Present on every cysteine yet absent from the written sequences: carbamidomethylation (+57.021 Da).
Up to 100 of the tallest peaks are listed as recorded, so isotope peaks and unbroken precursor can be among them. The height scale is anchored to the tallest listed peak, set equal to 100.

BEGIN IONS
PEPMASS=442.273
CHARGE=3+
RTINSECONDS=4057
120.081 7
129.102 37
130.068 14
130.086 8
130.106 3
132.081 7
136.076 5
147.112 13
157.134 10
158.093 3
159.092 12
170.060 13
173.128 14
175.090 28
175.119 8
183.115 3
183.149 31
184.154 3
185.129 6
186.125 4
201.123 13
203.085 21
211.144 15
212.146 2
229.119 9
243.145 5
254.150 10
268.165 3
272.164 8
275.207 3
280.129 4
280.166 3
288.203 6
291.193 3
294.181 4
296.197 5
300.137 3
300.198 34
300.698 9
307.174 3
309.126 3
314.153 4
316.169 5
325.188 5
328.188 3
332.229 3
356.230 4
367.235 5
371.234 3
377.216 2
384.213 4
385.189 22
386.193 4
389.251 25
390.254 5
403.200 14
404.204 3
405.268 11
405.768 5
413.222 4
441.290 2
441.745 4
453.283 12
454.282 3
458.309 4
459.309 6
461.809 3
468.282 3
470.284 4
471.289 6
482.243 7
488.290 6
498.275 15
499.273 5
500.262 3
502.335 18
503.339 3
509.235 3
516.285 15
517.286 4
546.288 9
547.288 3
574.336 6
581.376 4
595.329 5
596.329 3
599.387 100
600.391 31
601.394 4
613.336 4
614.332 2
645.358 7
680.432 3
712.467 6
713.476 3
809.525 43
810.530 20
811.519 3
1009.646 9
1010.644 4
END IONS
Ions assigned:
| m/z | ion |
|---|---|
| 599.387 | y_6 |
| 809.525 | y_8 |
| 129.102 | y_1-H2O |
| 300.198 | y_6^2 |
| 183.149 | int LP-CO |
| 600.391 | y_6 isotope |
| 175.090 | a_2 |
| 389.251 | y_4 |
| 385.189 | b_4-H2O |
| 203.085 | b_2 |
| 810.530 | y_8 isotope |
| 502.335 | y_5 |
| 211.144 | int LP |
| 516.285 | b_5 |
| 498.275 | b_5-H2O |
| 403.200 | b_4 |
| 173.128 | int IS-CO |
| 147.112 | y_1 |
| 201.123 | int IS |
| 453.283 | int PLGGK |
| 405.268 | y_8^2 |
| 157.134 | int AI-CO |
| 1009.646 | y_10 |
| 300.698 | y_6^2 isotope |
| 130.086 | y_1-NH3 |
| 185.129 | int AI |
| 712.467 | y_7 |
| 488.290 | a_5 |
| 316.169 | b_3 |
| 595.329 | b_6-H2O |
| 243.145 | int GGK |
| 499.273 | b_5-H2O isotope |
| 405.768 | y_8^2 isotope |
| 325.188 | int PLGG |
| 390.254 | y_4 isotope |
| 1010.644 | y_10 isotope |
| 601.394 | y_6 2nd isotope |
| 186.125 | int GK |
| 386.193 | b_4-H2O isotope |
| 517.286 | b_5 isotope |
| 613.336 | b_6 |
| 356.230 | int LGGK |
| 503.339 | y_5 isotope |
| 404.204 | b_4 isotope |
| 596.329 | b_6-H2O isotope |
| 268.165 | int PLG |
| 184.154 | int LP-CO isotope |
| 713.476 | y_7 isotope |
| 275.207 | y_2 |
| 183.115 | int IS-H2O |
| 332.229 | y_3 |
| 461.809 | y_9^2 |
| 130.106 | y_1-H2O isotope |
| 212.146 | int LP isotope |
Proposed peptides:
  MAISLPLPLGGKK | 0.99
Mods: none; Elemental formula: C61H109N15O15S; Calculated mass: 1323.7948 Da; Share of listed intensity explained: 74%; Protein match: Apolipoprotein Ba (apoba, A0A8C4DSJ0); Protein positions: 1271-1283

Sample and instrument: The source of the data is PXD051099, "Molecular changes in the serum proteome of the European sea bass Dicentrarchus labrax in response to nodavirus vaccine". Sample organism: Dicentrarchus labrax. The sample: material: blood serum. Digested with trypsin. Analysis was carried out on Orbitrap Exploris 480.